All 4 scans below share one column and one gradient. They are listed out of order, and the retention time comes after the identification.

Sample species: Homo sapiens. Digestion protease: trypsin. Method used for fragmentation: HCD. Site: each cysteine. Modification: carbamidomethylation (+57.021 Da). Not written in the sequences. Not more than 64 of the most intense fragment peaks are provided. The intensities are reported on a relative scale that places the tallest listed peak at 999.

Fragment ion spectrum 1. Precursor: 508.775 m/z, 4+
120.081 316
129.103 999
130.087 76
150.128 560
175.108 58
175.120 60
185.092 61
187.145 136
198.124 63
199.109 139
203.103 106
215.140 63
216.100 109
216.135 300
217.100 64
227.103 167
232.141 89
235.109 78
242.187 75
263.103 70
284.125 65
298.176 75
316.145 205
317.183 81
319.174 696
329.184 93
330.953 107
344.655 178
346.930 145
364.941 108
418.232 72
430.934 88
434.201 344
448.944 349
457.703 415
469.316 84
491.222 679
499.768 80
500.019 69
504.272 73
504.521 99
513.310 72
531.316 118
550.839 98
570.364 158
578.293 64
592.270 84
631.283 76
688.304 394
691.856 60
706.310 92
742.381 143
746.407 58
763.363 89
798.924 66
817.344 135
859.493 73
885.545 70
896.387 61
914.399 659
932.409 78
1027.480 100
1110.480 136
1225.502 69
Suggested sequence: SKTTITNLKIPEGGTGDSGR - almost certain
Annotated peaks: internal TT-CO 175.108 | y_1 175.120 | internal TT-H2O 185.092 | internal TI-CO 187.145 | b_2-H2O 198.124 | b_2-NH3 199.109 | internal TT 203.103 | internal TI 215.140 | internal TN 216.100 | b_2 216.135 | internal PE 227.103 | y_2 232.141 | internal LK 242.187 | internal PEG 284.125 | y_7-H2O(2+) 316.145 | b_3 317.183 | y_3 319.174 | internal ITN 329.184 | y_8-H2O(2+) 344.655 | b_4 418.232 | y_4 434.201 | y_10-H2O(2+) 457.703 | internal NLKI 469.316 | y_5 491.222 | parent-H2O(4+) 504.272 | parent-NH3(4+) 504.521 | b_5-H2O 513.310 | b_5 531.316 | b_10(2+) 550.839 | y_12-H2O(2+) 578.293 | y_6 592.270 | y_7-H2O 631.283 | y_8-H2O 688.304 | y_14-H2O(2+) 691.856 | y_8 706.310 | y_15-H2O(2+) 742.381 | b_7 746.407 | y_16-H2O(2+) 798.924 | y_9-H2O 817.344 | b_8 859.493 | y_10-H2O 914.399 | y_10 932.409 | y_11-H2O 1027.480
RT (min): 32.2

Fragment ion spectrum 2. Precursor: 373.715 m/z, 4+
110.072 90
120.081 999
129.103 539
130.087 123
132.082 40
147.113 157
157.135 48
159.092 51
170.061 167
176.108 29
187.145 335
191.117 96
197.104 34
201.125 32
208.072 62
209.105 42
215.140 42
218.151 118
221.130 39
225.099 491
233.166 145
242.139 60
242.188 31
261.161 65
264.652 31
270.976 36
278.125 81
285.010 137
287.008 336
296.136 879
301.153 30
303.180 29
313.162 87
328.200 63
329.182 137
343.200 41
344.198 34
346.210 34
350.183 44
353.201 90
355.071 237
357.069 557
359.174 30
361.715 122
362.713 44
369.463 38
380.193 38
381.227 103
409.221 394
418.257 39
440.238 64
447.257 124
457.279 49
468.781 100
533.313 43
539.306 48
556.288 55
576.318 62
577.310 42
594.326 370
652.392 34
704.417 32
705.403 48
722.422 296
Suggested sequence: SHAIFTIKFTQAK - almost certain
Annotated peaks: imm(H) 110.072 | imm(F) 120.081 | y_1-H2O 129.103 | y_1-NH3 130.087 | y_1 147.113 | internal TI-CO 187.145 | a_2 197.104 | y_2-NH3 201.125 | internal HA 209.105 | internal TI 215.140 | y_2 218.151 | b_2 225.099 | internal IF-CO 233.166 | internal IK 242.188 | internal IF 261.161 | b_3-H2O 278.125 | b_3 296.136 | internal TQA 301.153 | y_3-H2O 328.200 | y_3-NH3 329.182 | y_3 346.210 | y_6-NH3(2+) 353.201 | y_6(2+) 361.715 | a_4 381.227 | b_4 409.221 | y_7(2+) 418.257 | y_4 447.257 | y_8(2+) 468.781 | y_9-H2O(2+) 533.313 | b_5 556.288 | y_5-H2O 576.318 | y_5 594.326 | y_6-H2O 704.417 | y_6 722.422
RT (min): 39.9

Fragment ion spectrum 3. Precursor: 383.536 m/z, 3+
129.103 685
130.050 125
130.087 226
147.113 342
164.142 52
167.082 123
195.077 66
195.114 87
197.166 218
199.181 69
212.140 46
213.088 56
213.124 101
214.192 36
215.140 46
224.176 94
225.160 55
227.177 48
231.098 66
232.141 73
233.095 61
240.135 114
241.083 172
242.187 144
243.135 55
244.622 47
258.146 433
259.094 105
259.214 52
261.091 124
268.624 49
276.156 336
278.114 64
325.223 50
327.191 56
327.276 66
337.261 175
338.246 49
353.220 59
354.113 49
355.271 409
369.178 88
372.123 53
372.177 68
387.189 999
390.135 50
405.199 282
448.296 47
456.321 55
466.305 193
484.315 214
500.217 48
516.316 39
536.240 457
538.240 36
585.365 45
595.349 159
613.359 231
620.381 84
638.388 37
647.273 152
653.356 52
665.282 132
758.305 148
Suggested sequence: KLIEEMEEK - almost certain
Annotated peaks: y_1-H2O 129.103 | y_1-NH3 130.087 | y_1 147.113 | internal LI-CO 199.181 | a_2 214.192 | internal IE-CO 215.140 | b_2-H2O 224.176 | b_2-NH3 225.160 | internal LI 227.177 | internal EE-CO 231.098 | internal EM-CO 233.095 | internal EE-H2O 241.083 | b_2 242.187 | internal IE 243.135 | y_2-H2O 258.146 | internal EE 259.094 | internal EM 261.091 | y_4(2+) 268.624 | y_2 276.156 | a_3 327.276 | b_3-H2O 337.261 | b_3-NH3 338.246 | b_3 355.271 | internal EEM-H2O 372.123 | internal IEE 372.177 | y_3-H2O 387.189 | internal EEM 390.135 | y_3 405.199 | a_4 456.321 | b_4-H2O 466.305 | b_4 484.315 | y_4 536.240 | a_5 585.365 | b_5-H2O 595.349 | b_5 613.359 | y_5-H2O 647.273 | y_5 665.282
RT (min): 27.3

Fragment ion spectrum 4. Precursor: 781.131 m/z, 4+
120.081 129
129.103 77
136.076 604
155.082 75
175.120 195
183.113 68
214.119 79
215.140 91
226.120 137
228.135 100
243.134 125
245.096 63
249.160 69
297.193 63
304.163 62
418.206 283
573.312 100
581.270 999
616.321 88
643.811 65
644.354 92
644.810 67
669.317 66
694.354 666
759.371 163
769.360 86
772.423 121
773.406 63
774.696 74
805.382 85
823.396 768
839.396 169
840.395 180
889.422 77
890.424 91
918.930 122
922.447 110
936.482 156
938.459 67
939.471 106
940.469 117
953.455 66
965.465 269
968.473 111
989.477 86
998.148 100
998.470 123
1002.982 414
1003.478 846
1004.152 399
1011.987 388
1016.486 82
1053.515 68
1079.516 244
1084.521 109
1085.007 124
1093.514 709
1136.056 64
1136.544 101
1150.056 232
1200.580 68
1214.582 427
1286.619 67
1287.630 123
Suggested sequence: INETTRWDEASFRTEVSYLEIYNER - almost certain
Annotated peaks: imm(F) 120.081 | imm(Y) 136.076 | y_1 175.120 | internal LE-CO 215.140 | b_2 228.135 | internal LE 243.134 | y_2 304.163 | y_3 418.206 | y_4 581.270 | y_5 694.354 | y_6-H2O 805.382 | y_6 823.396 | b_15(2+) 918.930 | y_22(3+) 922.447 | y_7 936.482 | y_23(3+) 965.465 | b_16(2+) 968.473 | b_8-H2O 998.470 | b_17-H2O(2+) 1002.982 | y_24(3+) 1003.478 | b_17(2+) 1011.987 | b_8 1016.486 | y_17(2+) 1053.515 | b_18-H2O(2+) 1084.521 | b_18-NH3(2+) 1085.007 | b_18(2+) 1093.514 | b_19(2+) 1150.056 | b_20(2+) 1214.582
RT (min): 52.9